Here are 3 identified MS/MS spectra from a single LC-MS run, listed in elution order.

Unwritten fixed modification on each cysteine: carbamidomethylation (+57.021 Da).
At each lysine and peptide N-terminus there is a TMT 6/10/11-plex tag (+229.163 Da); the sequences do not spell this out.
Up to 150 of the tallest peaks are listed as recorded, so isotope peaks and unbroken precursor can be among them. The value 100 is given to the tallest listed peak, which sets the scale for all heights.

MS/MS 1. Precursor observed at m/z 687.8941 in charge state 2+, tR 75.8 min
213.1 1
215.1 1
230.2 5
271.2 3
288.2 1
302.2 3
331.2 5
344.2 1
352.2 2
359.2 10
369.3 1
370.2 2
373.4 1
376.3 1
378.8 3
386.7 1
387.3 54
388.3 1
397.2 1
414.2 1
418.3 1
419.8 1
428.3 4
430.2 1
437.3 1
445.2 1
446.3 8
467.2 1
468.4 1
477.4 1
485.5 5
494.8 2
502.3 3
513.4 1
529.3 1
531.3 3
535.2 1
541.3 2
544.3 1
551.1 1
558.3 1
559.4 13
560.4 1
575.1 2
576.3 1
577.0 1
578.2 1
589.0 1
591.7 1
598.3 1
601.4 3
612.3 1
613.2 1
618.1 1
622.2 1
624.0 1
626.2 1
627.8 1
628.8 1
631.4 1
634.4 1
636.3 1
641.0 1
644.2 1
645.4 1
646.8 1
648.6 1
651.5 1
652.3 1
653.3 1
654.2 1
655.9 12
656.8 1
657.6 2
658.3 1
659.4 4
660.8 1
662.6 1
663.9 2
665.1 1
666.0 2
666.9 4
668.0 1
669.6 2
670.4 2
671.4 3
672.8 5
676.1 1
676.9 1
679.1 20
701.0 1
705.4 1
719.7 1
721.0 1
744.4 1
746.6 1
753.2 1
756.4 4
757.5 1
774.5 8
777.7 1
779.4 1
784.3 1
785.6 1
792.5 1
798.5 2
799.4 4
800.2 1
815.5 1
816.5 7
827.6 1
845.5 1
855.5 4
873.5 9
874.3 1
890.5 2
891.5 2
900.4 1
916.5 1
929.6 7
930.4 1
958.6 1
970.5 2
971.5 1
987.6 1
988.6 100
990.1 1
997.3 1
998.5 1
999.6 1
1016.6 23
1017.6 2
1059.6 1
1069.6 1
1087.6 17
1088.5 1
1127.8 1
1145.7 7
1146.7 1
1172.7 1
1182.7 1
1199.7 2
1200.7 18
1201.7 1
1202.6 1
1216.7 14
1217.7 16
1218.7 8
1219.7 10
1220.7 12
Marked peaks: 387.3 y3+ +VLR, 502.3 y4+ +D, 601.4 y5+ +V, 816.5 y7+ +QS, 929.6 y8+ +L, 1016.6 y9+ +S, 359.2 b1+ +E, 446.3 b2+ +S, 559.4 b3+ +L, 774.5 b5+ +QS, 873.5 b6+ +V, 988.6 b7+ +D, 1087.6 b8+ +V, 1200.7 b9+ +L, 271.2 y2-NH3+, 671.4 y6-NH3+, 799.4 y7-NH3+, 428.3 b2-H2O+, 756.4 b5-H2O+, 855.5 b6-H2O+, 331.2 a1+, 531.3 a3+, 659.4 a4+, 679.1 precursor-H2O++, 388.3 y3+ iso1, 560.4 b3+ iso1, 757.5 b5-H2O+ iso1, 800.2 y7-NH3+ iso1, 930.4 y8+ iso1, 1017.6 y9+ iso1, 1088.5 b8+ iso1, 1201.7 b9+ iso1
Sequences that fit: {"ESLQSVDVLR": 0.99}

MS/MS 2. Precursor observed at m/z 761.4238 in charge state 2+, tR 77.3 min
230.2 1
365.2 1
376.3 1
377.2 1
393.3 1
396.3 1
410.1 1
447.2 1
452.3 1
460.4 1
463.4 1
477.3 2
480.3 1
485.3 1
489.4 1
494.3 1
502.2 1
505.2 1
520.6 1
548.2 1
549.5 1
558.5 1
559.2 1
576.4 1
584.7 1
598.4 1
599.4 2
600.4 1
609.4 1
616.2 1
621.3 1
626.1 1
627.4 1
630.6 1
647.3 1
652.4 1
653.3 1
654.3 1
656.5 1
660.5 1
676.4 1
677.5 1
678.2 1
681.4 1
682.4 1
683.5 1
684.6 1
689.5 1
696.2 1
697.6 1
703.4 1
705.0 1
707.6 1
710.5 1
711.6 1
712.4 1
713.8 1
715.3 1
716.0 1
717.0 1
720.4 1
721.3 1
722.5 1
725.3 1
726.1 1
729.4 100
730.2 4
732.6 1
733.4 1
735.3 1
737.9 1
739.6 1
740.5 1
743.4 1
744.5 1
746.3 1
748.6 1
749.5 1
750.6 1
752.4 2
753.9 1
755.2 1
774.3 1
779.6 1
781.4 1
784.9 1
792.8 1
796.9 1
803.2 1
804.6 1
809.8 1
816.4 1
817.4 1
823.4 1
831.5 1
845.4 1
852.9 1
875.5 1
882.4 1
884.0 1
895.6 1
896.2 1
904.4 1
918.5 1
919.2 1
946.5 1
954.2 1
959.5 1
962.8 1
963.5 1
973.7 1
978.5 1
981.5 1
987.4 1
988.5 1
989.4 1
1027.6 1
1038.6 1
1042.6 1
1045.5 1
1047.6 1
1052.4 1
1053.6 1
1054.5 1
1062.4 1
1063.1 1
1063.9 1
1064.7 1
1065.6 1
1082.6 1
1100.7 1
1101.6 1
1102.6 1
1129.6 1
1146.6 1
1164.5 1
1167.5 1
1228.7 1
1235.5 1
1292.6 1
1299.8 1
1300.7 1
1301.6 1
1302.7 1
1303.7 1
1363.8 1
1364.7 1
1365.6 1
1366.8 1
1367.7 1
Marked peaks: 477.3 y2+ +TK, 752.4 precursor-H2O++
Sequences that fit: {"YSFM[Oxidation]ATVTK": 0.90}

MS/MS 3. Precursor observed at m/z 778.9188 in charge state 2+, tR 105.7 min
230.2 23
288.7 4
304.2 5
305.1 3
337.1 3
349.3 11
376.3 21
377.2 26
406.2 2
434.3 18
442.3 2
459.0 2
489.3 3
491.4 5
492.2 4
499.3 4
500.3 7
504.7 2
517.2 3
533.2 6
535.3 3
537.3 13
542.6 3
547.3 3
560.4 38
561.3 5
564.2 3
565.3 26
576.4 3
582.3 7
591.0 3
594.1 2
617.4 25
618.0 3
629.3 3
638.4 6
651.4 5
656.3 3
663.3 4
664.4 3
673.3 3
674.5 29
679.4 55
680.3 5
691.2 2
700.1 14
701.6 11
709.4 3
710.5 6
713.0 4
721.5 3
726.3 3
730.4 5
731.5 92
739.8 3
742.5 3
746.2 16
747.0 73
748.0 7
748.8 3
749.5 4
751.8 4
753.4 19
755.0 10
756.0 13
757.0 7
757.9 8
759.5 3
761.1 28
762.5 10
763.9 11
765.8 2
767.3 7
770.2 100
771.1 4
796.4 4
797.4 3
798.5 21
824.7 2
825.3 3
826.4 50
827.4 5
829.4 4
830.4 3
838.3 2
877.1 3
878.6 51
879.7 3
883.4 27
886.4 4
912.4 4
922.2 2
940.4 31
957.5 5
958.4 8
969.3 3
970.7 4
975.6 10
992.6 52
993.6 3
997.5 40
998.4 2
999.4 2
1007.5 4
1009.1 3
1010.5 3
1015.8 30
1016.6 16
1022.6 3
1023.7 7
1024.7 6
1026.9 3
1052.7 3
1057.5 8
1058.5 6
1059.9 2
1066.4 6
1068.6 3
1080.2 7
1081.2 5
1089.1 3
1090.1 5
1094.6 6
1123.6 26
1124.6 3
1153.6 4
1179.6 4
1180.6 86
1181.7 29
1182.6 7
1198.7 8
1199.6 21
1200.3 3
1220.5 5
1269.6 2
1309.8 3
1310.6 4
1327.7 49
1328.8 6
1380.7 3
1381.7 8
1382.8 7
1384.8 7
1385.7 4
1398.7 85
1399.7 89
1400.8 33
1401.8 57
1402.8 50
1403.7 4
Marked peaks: 376.3 y1+ +K, 560.4 y3+ +PS, 617.4 y4+ +G, 674.5 y5+ +G, 731.5 y6+ +G, 878.6 y7+ +F, 992.6 y8+ +N, 1123.6 y9+ +M, 1180.6 y10+ +G, 377.2 b1+ +F, 434.3 b2+ +G, 565.3 b3+ +M, 679.4 b4+ +N, 826.4 b5+ +F, 883.4 b6+ +G, 940.4 b7+ +G, 997.5 b8+ +G, 1094.6 b9+ +P, 975.6 y8-NH3+, 547.3 b3-H2O+, 349.3 a1+, 406.2 a2+, 537.3 a3+, 651.4 a4+, 770.2 precursor-H2O++, 561.3 y3+ iso1, 680.3 b4+ iso1, 827.4 b5+ iso1, 879.7 y7+ iso1, 993.6 y8+ iso1, 998.4 b8+ iso1, 1124.6 y9+ iso1
Sequences that fit: {"FGMNFGGGPSK": 0.99}

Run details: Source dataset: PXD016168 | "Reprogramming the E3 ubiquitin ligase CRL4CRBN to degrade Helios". The sample was obtained from Homo sapiens. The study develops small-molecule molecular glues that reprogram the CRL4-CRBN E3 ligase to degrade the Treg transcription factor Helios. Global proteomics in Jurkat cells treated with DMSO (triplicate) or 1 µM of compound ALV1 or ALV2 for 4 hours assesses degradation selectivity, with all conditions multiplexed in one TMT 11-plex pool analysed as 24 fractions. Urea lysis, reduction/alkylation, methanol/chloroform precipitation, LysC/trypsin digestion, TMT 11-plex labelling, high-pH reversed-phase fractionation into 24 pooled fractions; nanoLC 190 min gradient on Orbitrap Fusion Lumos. Sample details: run type: fraction series; strain: Jurkat; material: cells; health: T-cell acute lymphoblastic leukemia cell line; time: 4 hours; tmt channels: vehicle (DMSO) x3, ALV1 1 µM, ALV2 1 µM; fraction: 9. Peptides were produced with trypsin as the protease. How were the spectra acquired? On Orbitrap Fusion Lumos, using CID. MS2 resolution: low (0.5 m/z tolerance).